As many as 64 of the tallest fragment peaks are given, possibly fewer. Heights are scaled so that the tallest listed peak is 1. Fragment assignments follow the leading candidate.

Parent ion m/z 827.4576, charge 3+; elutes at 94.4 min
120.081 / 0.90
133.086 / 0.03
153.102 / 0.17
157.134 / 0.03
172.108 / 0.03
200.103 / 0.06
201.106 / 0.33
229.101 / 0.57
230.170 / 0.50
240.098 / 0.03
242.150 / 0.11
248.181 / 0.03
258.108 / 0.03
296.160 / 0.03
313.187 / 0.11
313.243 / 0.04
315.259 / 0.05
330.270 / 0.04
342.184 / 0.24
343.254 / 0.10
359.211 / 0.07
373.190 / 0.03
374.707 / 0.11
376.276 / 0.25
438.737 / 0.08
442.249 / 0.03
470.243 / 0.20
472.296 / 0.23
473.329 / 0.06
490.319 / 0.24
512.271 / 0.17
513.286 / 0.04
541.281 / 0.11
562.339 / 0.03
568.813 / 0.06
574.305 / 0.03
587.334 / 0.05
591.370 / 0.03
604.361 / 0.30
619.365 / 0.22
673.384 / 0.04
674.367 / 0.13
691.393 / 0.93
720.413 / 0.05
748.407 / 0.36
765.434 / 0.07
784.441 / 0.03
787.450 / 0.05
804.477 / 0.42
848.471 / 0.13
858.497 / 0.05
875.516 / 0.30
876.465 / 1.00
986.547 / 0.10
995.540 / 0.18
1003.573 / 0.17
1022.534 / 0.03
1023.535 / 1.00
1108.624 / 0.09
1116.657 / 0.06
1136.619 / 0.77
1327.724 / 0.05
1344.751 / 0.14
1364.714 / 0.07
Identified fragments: [(120.08, "imm. F"), (172.11, "int(QA-CO)"), (200.10, "int(QA)"), (201.11, "int(PM-CO)"), (229.10, "int(PM)"), (230.17, "tag ion"), (240.10, "int(EQ-H2O)"), (242.15, "int(LQ)"), (258.11, "int(EQ)"), (313.19, "int(LQA)"), (315.26, "a1"), (342.18, "int(LPM)"), (343.25, "b1"), (373.19, "int(MLQ)"), (376.28, "y1"), (470.24, "int(PMLQ)"), (472.30, "b2"), (490.32, "y2"), (541.28, "int(PMLQA)"), (587.33, "y3-NH3"), (591.37, "a3"), (604.36, "y3"), (619.37, "b3"), (673.38, "y4-H2O"), (674.37, "y4-NH3"), (691.39, "y4"), (720.41, "y11-H2O++"), (748.41, "b4"), (787.45, "y5-NH3"), (804.48, "y5"), (848.47, "a5"), (875.52, "y6"), (876.47, "b5"), (986.55, "y7-NH3"), (995.54, "a6"), (1003.57, "y7"), (1023.54, "b6"), (1108.62, "a7"), (1116.66, "y8"), (1136.62, "b7"), (1327.72, "y10-NH3"), (1344.75, "y10"), (1364.71, "b9")]
Putative IDs:
  [TMT6plex]-IEFEQFLPMLQAISNNK[TMT6plex], very high
Mods: a TMT 6/10/11-plex tag on the N-terminus and a TMT 6/10/11-plex tag on K17
Chemical formula: C108[13C]8H184N24[15N]2O31S
Intensity explained: 90%
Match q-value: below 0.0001
From protein: Myosin light chain 1/3, skeletal muscle isoform (MYL1, F7AX54)
Neutral mass: 2479.351 Da

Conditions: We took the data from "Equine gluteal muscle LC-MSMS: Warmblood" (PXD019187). This sample is of Equus caballus origin. Snap-frozen gluteal muscle in RIPA buffer; FASP trypsin digest; C18 desalting; TMT10 labelling, pooled; OFFGEL fractionation into 12 fractions; EASY-nLC 1200 C18 nano-LC; Q Exactive HF-X, top 20 HCD. Conditions of this sample: strain: Warmblood; material: gluteus medius muscle; mixed groups: myofibrillar myopathy and control horses in one TMT10 set; extract: RIPA buffer protein extract, tryptic peptides. The protease here was trypsin.